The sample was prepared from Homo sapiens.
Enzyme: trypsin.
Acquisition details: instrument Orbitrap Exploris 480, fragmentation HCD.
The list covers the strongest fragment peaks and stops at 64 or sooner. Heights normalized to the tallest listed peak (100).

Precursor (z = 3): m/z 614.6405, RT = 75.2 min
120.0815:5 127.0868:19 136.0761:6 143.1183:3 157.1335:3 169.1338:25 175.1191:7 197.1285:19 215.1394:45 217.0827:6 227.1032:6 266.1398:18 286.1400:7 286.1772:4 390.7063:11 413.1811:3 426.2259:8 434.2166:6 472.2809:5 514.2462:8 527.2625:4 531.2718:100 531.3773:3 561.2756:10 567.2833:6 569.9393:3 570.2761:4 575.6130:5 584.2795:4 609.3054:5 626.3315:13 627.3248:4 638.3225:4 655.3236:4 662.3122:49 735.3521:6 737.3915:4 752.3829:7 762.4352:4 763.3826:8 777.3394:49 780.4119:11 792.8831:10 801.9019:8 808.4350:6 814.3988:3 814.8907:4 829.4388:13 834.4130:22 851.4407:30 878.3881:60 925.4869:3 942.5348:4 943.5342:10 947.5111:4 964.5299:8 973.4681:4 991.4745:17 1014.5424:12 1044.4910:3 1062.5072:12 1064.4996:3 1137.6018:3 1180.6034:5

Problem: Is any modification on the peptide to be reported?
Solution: Yes, it bears carbamylation on K6.

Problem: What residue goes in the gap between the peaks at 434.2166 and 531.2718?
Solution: The gap is 97.0552, which matches proline (P), residue mass 97.0528.

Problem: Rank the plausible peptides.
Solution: VPPEWK(carb)ALTDMPQMR
Certainty: strong

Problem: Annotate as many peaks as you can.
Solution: 169.1338 -> a2+; 175.1191 -> y1+; 197.1285 -> b2+; 215.1394 -> LT internal; 217.0827 -> TD internal; 227.1032 -> PE internal; 266.1398 -> y4++; 286.1772 -> ALT internal; 390.7063 -> b6++; 413.1811 -> PEW internal; 426.2259 -> b7++; 434.2166 -> y3+; 514.2462 -> y4-NH3+; 531.2718 -> y4+; 584.2795 -> PEWK(carb) internal; 609.3054 -> b5+; 655.3236 -> PEWK(carb)A internal; 662.3122 -> y5+; 763.3826 -> b6-NH3+; 777.3394 -> y6+; 780.4119 -> b6+; 814.3988 -> y13-H2O++; 814.8907 -> y13-NH3++; 851.4407 -> b7+; 878.3881 -> y7+; 947.5111 -> b8-NH3+; 964.5299 -> b8+; 973.4681 -> y8-H2O+; 991.4745 -> y8+; 1044.4910 -> y9-H2O+; 1062.5072 -> y9+; 1180.6034 -> b10+

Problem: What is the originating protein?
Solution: Fibrinogen alpha chain (FGA, P02671), residues 244 to 258.

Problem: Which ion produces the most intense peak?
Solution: The signal at m/z 531.2718 corresponds to y4+, namely the last 4 residues (PQMR), charge 1+.